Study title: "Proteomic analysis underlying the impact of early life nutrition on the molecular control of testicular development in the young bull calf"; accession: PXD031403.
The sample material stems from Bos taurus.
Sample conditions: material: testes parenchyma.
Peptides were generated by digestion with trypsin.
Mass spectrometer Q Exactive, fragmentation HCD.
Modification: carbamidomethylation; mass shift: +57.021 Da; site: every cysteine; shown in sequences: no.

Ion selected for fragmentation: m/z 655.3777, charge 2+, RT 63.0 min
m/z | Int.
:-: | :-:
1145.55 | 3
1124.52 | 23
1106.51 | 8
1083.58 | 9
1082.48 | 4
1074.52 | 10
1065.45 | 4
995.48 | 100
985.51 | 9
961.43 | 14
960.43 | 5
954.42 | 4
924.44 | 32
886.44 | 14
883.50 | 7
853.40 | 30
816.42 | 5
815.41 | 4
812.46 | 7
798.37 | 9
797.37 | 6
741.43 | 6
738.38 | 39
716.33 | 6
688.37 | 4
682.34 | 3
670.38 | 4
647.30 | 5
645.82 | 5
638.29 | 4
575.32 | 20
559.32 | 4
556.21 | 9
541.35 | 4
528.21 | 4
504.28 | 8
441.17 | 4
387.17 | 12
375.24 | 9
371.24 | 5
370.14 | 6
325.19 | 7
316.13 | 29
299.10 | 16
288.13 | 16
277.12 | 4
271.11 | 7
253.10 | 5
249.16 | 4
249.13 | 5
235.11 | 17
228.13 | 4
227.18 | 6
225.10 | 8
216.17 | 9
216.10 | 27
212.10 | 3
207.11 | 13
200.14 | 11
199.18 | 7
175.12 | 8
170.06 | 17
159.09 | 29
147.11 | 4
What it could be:
1. ILAEAAAEGIPVR: 0.90
Calculated monoisotopic mass: 1308.7402 Da
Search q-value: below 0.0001
From protein: Protein YIF1 (YIF1B, A0A3Q1MRZ8)
Taxon: Bos taurus
Measured neutral mass: 1308.741 Da
Order not fixed by the main ion series: A3-E4, G9-I10, P11-V12
Peak identities:
- 175.12: y1
- 199.18: a2
- 227.18: b2
- 371.24: y3
- 541.35: y5
- 670.38: y6
- 741.43: y7
- 812.46: y8
- 883.50: y9
- 1083.58: y11